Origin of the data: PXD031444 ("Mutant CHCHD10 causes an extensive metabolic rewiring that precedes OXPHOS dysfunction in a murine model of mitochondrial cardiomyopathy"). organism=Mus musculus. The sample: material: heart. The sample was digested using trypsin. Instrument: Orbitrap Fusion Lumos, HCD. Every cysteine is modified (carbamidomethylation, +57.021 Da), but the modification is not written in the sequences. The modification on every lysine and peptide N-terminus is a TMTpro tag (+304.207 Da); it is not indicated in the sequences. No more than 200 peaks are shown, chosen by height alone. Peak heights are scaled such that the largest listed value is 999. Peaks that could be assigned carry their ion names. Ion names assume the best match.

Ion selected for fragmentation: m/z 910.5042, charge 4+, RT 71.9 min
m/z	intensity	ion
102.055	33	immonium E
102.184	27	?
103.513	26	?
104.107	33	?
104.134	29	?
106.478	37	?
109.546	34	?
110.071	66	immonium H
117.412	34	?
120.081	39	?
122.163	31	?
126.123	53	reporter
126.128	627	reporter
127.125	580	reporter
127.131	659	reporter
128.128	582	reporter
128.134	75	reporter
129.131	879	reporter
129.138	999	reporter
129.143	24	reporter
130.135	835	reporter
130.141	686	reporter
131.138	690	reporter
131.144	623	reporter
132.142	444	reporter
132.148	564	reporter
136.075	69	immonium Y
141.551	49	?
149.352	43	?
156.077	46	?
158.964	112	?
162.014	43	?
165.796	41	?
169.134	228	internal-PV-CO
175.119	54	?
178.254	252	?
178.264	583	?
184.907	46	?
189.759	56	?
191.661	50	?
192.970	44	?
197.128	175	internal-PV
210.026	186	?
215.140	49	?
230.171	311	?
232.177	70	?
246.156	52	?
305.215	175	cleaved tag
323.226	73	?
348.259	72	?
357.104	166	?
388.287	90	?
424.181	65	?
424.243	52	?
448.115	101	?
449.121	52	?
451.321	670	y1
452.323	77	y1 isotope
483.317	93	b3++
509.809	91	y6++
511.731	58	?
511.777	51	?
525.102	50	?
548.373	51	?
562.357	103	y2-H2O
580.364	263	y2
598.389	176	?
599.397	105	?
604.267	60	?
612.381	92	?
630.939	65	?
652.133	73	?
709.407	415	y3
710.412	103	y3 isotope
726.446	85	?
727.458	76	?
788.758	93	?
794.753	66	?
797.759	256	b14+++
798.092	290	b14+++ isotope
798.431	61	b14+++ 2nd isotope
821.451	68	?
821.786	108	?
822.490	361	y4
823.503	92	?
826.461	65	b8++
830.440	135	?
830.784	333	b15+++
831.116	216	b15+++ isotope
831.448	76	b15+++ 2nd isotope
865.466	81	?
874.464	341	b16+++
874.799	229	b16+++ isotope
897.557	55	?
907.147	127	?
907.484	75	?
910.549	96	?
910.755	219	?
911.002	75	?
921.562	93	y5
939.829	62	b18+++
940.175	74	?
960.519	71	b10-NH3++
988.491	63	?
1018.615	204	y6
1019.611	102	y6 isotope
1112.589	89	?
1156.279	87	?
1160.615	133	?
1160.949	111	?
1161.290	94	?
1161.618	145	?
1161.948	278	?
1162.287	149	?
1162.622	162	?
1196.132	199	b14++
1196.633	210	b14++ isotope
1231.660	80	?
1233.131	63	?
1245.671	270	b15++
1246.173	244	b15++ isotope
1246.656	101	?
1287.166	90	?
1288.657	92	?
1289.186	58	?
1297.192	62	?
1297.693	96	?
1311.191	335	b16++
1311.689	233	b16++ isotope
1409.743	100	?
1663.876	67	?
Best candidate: EKVWAHYEERPVEEVMPVLEEK
Conf.: 90%
Alternative assignments: none found
PTMs: only the fixed ones; Chemical formula: C147[13C]21H263N33[15N]6O47S; Monoisotopic mass: 3637.9636 Da; Precursor mass error: +6.6 ppm; Intensity explained: 67%; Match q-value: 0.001; Protein: Staphylococcal nuclease domain-containing protein 1 (Snd1, Q78PY7); Location: 655-676; Organism: Mus musculus; Precursor neutral mass: 3637.988 Da